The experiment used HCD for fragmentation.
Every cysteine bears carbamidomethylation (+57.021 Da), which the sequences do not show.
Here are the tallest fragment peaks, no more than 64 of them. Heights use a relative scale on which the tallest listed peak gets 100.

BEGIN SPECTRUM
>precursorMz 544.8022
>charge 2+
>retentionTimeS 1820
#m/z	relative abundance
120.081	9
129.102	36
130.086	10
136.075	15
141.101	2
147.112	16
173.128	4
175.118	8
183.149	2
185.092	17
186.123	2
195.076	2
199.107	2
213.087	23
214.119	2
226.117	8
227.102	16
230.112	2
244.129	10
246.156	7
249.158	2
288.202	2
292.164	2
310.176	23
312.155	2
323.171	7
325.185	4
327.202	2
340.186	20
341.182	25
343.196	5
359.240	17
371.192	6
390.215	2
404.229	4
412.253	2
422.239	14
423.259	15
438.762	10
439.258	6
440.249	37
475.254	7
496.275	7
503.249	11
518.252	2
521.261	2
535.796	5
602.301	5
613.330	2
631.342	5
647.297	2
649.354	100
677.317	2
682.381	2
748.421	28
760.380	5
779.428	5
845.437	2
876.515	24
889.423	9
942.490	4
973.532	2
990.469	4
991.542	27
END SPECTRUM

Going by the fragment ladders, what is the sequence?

Neutral precursor mass: 1087.590 Da, from m/z 544.8022 at charge 2+.

y ions: C-terminus first, starting mass water plus a proton (19.018):
y1 147.112: +128.094 = K
y2 310.176: +163.064 = Y
y3 423.259: +113.083 = L/I
y5 649.354: +226.095 = a gap consistent with E + P
y6 748.421: +99.067 = V
y7 876.515: +128.094 = K
y8 991.542: +115.027 = D
Beyond the last y ion, up to the whole peptide (MH+): 97.06 = P

b ladder (N-terminus first), start = proton (1.007):
b2 213.087: +212.080 = a gap consistent with D + P
b3 341.182: +128.095 = K
b4 440.249: +99.067 = V
b 779.428: +339.179 = residues left unassigned
b 942.490: +163.062 = Y
From the last b ion to the whole peptide (MH+ - H2O): 128.10 = K

The steps fix PDKV[gap 226.095]LYK, where a mass stands for residues that they leave open. Any L could be I.

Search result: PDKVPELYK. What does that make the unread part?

226.095 Da is PE, whose residues add up to 226.095.
Whole peptide: calculated 1087.591 Da, measured 1087.590.

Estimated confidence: very strong
What each peak is:
129.102 y1-18
130.086 y1-17
136.075 Imm-Y
147.112 y1
185.092 a2
195.076 b2-18
199.107 internal-PE-28
213.087 b2
227.102 internal-PE
244.129 internal-DK
292.164 y2-18
310.176 y2
323.171 b3-18
325.185 y5^2
340.186 internal-PEL
341.182 b3
343.196 internal-DKV
390.215 b7^2
412.253 a4
422.239 b4-18
423.259 y3
438.762 y7^2
440.249 b4
496.275 y8^2
503.249 internal-PELY
535.796 p-18^2
631.342 y5-18
649.354 y5
748.421 y6
779.428 b7
876.515 y7
942.490 b8
973.532 y8-18
991.542 y8